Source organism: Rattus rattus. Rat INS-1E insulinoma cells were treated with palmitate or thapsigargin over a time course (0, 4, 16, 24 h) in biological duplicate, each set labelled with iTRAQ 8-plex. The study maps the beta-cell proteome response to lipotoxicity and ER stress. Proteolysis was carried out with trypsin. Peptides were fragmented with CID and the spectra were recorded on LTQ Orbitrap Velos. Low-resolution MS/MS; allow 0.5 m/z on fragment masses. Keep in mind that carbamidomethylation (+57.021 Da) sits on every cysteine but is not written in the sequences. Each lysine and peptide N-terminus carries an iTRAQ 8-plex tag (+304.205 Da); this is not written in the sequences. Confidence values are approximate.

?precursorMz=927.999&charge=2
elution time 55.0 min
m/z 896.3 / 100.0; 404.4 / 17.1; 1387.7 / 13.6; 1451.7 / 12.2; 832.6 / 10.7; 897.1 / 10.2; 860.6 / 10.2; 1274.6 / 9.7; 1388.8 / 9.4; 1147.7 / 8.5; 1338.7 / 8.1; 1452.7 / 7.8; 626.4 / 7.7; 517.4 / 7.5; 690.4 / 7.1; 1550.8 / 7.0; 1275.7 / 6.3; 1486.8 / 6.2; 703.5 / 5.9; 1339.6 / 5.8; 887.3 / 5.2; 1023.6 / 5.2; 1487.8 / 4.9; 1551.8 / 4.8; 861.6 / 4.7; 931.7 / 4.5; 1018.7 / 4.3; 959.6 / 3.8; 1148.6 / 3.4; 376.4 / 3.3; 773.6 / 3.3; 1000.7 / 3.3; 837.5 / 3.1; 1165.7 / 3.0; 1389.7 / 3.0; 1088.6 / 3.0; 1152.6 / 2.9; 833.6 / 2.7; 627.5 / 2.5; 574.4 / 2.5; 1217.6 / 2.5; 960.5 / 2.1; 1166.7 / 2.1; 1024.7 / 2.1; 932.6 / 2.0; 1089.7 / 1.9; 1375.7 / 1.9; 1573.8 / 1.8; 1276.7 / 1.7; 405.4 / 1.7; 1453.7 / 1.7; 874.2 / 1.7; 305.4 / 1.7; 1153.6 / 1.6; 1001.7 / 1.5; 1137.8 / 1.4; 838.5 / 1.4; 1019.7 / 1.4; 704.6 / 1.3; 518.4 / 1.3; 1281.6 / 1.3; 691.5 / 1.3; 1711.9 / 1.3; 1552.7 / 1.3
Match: VLGEEVSFPLTM[Oxidation]GR - 99%
Chemical formula: C75[13C]7H135N20[15N]O25S | Matched intensity: 38% | Bond coverage: 8 of 13 | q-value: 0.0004 | From protein: cGMP-dependent 3',5'-cyclic phosphodiesterase (Pde2a, Q01062) | Location: 270-283 | Precursor neutral mass: 1853.983 Da | Order not fixed by the main ion series: P9-R14
Ions assigned:
376.4  a1
404.4  b1
405.4  b1 13C
517.4  b2
518.4  b2 13C
574.4  b3
690.4  y6
691.5  y6 13C
703.5  b4
704.6  b4 13C
832.6  b5
833.6  b5 13C
837.5  y7
838.5  y7 13C
931.7  b6
932.6  b6 13C
1000.7  b7-18
1001.7  b7-18 13C
1018.7  b7
1019.7  b7 13C
1023.6  y9
1024.7  y9 13C
1147.7  b8-18
1148.6  b8-18 13C
1152.6  y10
1153.6  y10 13C
1165.7  b8
1166.7  b8 13C
1338.7  y12
1339.6  y12 13C
1451.7  y13
1452.7  y13 13C